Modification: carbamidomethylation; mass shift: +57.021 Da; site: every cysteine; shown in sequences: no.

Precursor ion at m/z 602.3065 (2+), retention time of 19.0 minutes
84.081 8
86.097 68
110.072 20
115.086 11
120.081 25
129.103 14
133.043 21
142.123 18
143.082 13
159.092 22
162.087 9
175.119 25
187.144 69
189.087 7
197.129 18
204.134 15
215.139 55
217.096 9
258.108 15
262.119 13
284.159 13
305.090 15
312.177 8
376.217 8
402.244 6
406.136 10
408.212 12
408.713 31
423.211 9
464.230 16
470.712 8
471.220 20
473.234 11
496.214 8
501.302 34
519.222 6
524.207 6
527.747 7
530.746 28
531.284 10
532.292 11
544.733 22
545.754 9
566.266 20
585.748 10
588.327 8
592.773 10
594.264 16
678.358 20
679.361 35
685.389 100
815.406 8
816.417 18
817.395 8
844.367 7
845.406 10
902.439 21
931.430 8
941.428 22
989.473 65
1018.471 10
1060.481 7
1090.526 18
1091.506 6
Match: ITSGCPSPSLGK
Probability correct: 0.99
Mass error: +1.6 ppm
Cleavages seen: 8 of 11
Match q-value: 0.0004
Protein match: Aminomethyltransferase (PSYICH_LOCUS4808, A0A9P0CNX5)
Precursor neutral mass: 1202.598 Da
Stretches of unproven order: P8-L10, G11-K12
Identified fragments:
204.13 y2 +GK
501.30 y5 +PSL
588.33 y6 +S
685.39 y7 +P
845.41 y8 +C
423.21 y8++
902.44 y9 +G
989.47 y10 +S
1090.53 y11 +T
215.14 b2 +IT
519.22 b5 +SGC
129.10 y1-H2O
197.13 b2-H2O
284.16 b3-H2O
187.14 a2
189.09 internal TS
305.09 internal SGC
406.14 internal TSGC
84.08 immonium K-NH3
86.10 immonium L/I
133.04 immonium C(cam)
Probable second peptide in the scan: AADEHFENLR, charge 2, m/z 601.28; its peaks: b2 143.08, y1 175.12, b3 258.11, y3 402.24, b5 524.21, y4 531.28, y5 678.36

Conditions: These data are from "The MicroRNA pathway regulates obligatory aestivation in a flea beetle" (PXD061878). Taxonomy: Psylliodes chrysocephalus. Recorded for this sample: material: whole body, adult females (pool of 4). Enzyme: trypsin. Instrument: Q Exactive, HCD.